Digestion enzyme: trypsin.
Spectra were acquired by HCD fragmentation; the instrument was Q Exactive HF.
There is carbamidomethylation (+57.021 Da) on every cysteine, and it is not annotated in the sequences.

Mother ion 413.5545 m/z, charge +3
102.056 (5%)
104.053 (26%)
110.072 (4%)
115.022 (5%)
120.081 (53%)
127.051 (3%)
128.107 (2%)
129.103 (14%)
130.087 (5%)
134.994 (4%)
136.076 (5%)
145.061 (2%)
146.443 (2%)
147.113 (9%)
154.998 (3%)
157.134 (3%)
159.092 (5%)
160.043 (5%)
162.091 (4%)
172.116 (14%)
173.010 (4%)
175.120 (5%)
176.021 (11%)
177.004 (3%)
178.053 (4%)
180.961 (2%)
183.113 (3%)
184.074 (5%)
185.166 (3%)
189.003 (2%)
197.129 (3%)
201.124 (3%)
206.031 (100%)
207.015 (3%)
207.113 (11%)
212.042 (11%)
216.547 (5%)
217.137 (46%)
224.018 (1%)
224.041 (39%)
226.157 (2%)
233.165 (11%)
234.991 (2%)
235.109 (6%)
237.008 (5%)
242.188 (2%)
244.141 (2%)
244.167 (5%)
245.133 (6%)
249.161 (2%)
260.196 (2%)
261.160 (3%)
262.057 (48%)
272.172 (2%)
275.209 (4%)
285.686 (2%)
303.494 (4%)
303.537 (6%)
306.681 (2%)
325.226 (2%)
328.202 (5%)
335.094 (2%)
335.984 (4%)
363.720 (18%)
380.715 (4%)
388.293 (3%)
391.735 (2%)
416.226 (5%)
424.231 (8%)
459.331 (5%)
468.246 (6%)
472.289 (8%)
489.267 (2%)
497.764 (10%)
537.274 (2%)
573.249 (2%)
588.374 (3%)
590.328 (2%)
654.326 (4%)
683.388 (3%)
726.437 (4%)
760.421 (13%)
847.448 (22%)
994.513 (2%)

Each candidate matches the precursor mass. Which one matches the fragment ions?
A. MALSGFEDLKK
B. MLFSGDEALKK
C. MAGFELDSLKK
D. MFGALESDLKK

MLFSGDEALKK, labeled B.

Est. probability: 99%
Fragment ions:
mz,ion
102.06,immonium E
104.05,immonium M
120.08,immonium F
129.10,y1-H2O
130.09,y1-NH3
147.11,y1
217.14,a2
245.13,b2
275.21,y2
285.69,y5-H2O++
380.72,y7++
388.29,y3
424.23,y8++
459.33,y4
497.76,y9++
588.37,y5
760.42,y7
847.45,y8
994.51,y9